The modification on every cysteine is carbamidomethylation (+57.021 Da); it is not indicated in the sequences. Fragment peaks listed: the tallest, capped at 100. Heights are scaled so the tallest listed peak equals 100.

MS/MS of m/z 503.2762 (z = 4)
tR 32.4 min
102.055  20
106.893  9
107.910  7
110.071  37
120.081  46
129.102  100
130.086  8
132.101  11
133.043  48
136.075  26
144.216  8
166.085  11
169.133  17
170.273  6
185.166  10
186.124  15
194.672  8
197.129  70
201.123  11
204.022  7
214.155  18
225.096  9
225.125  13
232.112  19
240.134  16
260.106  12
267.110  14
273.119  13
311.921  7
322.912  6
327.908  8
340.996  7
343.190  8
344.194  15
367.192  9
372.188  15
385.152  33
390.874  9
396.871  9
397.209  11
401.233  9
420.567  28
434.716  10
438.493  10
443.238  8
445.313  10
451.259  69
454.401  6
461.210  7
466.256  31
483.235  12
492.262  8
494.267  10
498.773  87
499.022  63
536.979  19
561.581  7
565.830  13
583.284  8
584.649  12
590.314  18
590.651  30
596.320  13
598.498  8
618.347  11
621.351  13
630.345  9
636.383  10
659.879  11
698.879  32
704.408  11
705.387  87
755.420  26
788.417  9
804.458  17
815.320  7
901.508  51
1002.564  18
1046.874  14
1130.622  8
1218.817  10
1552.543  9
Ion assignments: 102.055 = Imm-E, 110.071 = Imm-H, 129.102 = y1-18, 130.086 = y1-17, 133.043 = Imm-C(cam), 169.133 = PV-28 internal, 197.129 = PV internal, 201.123 = VT internal, 214.155 = a2, 225.125 = b2-17, 232.112 = CV-28 internal, 260.106 = CV internal, 267.110 = HE internal, 344.194 = y6-18(2+), 367.192 = b6-18(2+), 385.152 = b3-17, 420.567 = y11(3+), 451.259 = y8(2+), 466.256 = y12(3+), 483.235 = b4-18, 498.773 = precursor-18(4+), 499.022 = precursor-17(4+), 536.979 = y14(3+), 565.830 = y10(2+), 590.314 = y15(3+), 590.651 = y15(3+) 13C, 596.320 = b5-18, 618.347 = y5, 621.351 = y11-18(2+), 630.345 = y11(2+), 698.879 = y12(2+), 705.387 = y6, 755.420 = y13(2+), 804.458 = y7, 901.508 = y8, 1002.564 = y9
Candidates, best first: {"QLCVLHEKTPVSDRVTK": 0.99}
Modified residues: only the fixed ones | Calculated mass: 2009.0728 Da | Error: +1.4 ppm | Matched intensity: 69% | Protein match: Albumin (ALB, P02768) | Order not shown by the fragments: Q1-L2, D13-K17

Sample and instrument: The origin of the sample is Homo sapiens. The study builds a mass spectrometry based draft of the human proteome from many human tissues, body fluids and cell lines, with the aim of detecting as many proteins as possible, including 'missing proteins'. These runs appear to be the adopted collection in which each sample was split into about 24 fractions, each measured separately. The spectra were recorded with HCD fragmentation.